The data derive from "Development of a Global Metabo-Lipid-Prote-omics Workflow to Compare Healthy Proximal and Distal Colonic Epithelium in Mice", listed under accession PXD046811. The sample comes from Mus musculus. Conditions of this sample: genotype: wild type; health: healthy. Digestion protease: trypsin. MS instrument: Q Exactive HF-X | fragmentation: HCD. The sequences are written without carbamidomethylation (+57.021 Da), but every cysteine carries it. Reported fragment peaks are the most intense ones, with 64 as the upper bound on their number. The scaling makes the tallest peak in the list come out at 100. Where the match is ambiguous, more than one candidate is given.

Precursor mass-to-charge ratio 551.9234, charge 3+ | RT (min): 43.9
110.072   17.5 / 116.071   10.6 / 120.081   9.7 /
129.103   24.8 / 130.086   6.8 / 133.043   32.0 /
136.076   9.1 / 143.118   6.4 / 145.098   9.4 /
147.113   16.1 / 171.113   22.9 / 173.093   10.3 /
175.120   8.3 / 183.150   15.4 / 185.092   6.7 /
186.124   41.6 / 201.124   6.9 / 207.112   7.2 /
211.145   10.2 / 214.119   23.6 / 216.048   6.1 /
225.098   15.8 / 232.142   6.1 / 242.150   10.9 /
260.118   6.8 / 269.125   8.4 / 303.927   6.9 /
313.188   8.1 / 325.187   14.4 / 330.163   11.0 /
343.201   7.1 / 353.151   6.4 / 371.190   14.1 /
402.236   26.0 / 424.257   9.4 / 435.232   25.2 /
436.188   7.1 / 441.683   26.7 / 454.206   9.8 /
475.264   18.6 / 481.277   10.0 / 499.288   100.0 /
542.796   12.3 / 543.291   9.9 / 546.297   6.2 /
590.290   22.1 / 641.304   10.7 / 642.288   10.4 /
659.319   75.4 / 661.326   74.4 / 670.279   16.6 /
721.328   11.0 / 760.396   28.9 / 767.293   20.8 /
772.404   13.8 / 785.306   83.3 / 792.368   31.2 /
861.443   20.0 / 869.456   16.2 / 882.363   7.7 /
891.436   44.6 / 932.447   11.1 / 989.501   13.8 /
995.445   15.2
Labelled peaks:
147.113 → y1 +K
402.236 → y4 +PGT
499.288 → y5 +P
659.319 → y6 +C
330.163 → y6++
772.404 → y7 +L
869.456 → y8 +P
435.232 → y8++
225.098 → b2 +HS
454.206 → b4 +QT
670.279 → b6 +TD
785.306 → b7 +D
882.363 → b8 +P
441.683 → b8++
995.445 → b9 +L
129.103 → y1-H2O
130.086 → y1-NH3
116.071 → y2-NH3++
481.277 → y5-H2O
641.304 → y6-H2O
642.288 → y6-NH3
269.125 → b5-H2O++
767.293 → b7-H2O
183.150 → PL-CO internal
211.145 → PL internal
110.072 → immonium H
133.043 → immonium C(cam)
Hits:
- HSQTTDDPLCPPGTK: 99%
Calculated monoisotopic mass: 1652.7464 Da
Bonds covered: 9 of 14
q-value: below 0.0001
Protein match: Collagen alpha-1(IV) chain (Col4a1, P02463)
Protein positions: 1451-1465
Probably co-isolated: NVVACESIGR, charge 2, m/z 552.78; its peaks: y1 175.120, b2 214.119, y2 232.142, b3 313.188, y6 721.328, y7 792.368, y8 891.436